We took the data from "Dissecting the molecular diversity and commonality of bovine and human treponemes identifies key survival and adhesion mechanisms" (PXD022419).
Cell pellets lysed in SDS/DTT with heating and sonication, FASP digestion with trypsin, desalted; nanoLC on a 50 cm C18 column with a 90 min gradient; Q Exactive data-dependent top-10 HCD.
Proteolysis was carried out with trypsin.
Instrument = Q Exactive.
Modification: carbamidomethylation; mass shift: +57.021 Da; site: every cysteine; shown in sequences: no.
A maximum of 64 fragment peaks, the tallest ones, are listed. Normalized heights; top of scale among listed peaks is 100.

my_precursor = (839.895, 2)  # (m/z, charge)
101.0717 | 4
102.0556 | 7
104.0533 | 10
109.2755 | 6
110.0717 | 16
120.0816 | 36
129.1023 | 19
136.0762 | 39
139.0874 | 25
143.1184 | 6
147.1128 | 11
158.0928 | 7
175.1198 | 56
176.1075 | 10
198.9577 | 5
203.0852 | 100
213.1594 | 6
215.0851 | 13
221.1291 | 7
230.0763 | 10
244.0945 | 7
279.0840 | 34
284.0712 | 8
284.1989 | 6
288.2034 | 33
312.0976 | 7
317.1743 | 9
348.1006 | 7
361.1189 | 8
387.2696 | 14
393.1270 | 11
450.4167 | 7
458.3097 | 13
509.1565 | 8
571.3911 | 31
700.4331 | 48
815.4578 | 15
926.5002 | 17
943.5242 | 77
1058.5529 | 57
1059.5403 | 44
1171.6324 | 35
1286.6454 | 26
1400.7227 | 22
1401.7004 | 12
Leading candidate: M(ox)MNDLDQDELAVIR, probability 55%; or MM(ox)NDLDQDELAVIR, probability 40%
Too few site-determining ions to place the modification firmly.
From protein: Small ribosomal subunit protein uS13 (rpsM, A0A0B7H2R0) | Measured neutral mass: 1677.775 Da
Annotation, taking the likeliest candidate: 101.0717 [imm Q], 102.0556 [imm E], 104.0533 [imm M], 158.0928 [y1-NH3], 175.1198 [y1], 213.1594 [internal VI], 215.0851 [b2-CH4SO], 230.0763 [internal ND], 244.0945 [internal DQ], 279.0840 [b2], 284.1989 [internal LAV], 288.2034 [y2], 361.1189 [internal MND], 387.2696 [y3], 393.1270 [b3], 458.3097 [y4], 571.3911 [y5], 700.4331 [y6], 815.4578 [y7], 926.5002 [y8-NH3], 943.5242 [y8], 1058.5529 [y9], 1171.6324 [y10], 1286.6454 [y11], 1400.7227 [y12]